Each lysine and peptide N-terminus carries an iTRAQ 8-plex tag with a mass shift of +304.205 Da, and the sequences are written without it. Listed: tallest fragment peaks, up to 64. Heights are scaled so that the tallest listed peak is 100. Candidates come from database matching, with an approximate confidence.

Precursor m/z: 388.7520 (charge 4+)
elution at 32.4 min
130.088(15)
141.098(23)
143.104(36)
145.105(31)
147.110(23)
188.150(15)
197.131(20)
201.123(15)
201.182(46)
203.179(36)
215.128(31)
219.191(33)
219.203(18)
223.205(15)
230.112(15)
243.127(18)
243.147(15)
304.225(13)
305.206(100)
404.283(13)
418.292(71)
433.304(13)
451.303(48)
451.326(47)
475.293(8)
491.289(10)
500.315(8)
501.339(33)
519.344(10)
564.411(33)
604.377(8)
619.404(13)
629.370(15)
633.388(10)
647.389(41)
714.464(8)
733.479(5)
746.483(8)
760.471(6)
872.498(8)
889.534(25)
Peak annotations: {"418.292": "b(1)", "433.304": "y(1)-H2O", "451.326": "y(1)", "501.339": "b(2)-H2O", "519.344": "b(2)", "564.411": "y(2)", "619.404": "a(3)", "629.370": "b(3)-H2O", "647.389": "b(3)", "760.471": "b(4)", "872.498": "b(5)-NH3", "889.534": "b(5)"}
Candidate peptides:
1. ITQLEVIK - 99%
PTMs: only the fixed ones
Theoretical neutral mass: 1550.9857 Da
Precursor error: -4.4 ppm
Matched intensity: 33%
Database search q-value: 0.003
Source protein: Uncharacterized protein (TEU_01815, A0A097QRR8)
Location: 708-715
Species: Thermococcus eurythermalis
Measured neutral mass: 1550.979 Da
Stretches of unproven order: none

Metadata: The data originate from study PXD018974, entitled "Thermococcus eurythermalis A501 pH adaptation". This one is from Thermococcus eurythermalis. Proteins were digested with trypsin. Measurements were performed with TripleTOF 5600 as the instrument.